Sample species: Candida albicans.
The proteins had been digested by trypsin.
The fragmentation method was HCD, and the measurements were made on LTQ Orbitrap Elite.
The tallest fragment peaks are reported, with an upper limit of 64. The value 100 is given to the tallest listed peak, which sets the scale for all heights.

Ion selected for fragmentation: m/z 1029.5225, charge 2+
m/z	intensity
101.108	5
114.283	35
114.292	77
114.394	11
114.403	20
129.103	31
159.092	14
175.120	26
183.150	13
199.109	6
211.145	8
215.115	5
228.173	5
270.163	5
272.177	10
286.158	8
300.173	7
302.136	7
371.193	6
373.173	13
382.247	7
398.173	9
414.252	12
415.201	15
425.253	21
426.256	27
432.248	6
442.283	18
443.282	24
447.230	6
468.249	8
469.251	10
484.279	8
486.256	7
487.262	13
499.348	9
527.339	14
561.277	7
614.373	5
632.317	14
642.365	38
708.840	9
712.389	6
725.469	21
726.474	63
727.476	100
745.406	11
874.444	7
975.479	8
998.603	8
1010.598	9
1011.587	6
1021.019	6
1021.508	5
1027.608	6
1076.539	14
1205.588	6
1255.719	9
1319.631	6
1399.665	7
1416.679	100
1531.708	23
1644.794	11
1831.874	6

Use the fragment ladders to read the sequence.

Precursor (2+) at m/z 1029.5225: neutral mass 2057.030 Da.

The y series goes from the C-terminus, and its starting value is water plus a proton (19.018):
y1 175.120: +156.102 = R
y(n) 447.230: +272.110 = residues not identified by this step
y(n) 561.277: +114.047 = N
y(n) 632.317: +71.040 = A
y(n) 745.406: +113.089 = L/I
y(n) 874.444: +129.038 = E
y(n) 1076.539: +202.095 = possibly A + M, or T + T (order not shown)
y(n) 1205.588: +129.049 = E
y(n) 1319.631: +114.043 = N
y(n) 1416.679: +97.048 = P
y(n) 1531.708: +115.029 = D
y(n) 1644.794: +113.086 = L/I
The whole peptide (MH+) lies 413.24 above the last y ion, matching residues not identified by this step

b series, reading in from the N-terminus, initial value a proton (1.007):
b2 228.173: +227.166 = possibly K + V (order not shown)
b3 414.252: +186.079 = W
b4 527.339: +113.087 = L/I
b5 642.365: +115.026 = D

That gives <227.166>WLDPNE<202.095>ELAN<272.110>R; these steps do not settle the rest. I and L are not distinguished.

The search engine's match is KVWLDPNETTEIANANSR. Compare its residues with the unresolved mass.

KV weighs 227.163, for the gap of 227.166.
TT weighs 202.095, for the gap of 202.095.
ANS weighs 272.112, for the gap of 272.110.
Its calculated mass is 2057.018 Da, and the precursor gives 2057.030.

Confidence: 0.99
Fragment matches: 101.108 a1 | 159.092 imm(W) | 175.120 y1 | 211.145 b2-NH3 | 228.173 b2 | 414.252 b3 | 415.201 WLD internal | 447.230 y4 | 527.339 b4 | 561.277 y5 | 614.373 a5 | 632.317 y6 | 642.365 b5 | 708.840 y13(2+) | 745.406 y7 | 874.444 y8 | 1021.019 prec-NH3(2+) | 1076.539 y10 | 1205.588 y11 | 1319.631 y12 | 1399.665 y13-NH3 | 1416.679 y13 | 1531.708 y14 | 1644.794 y15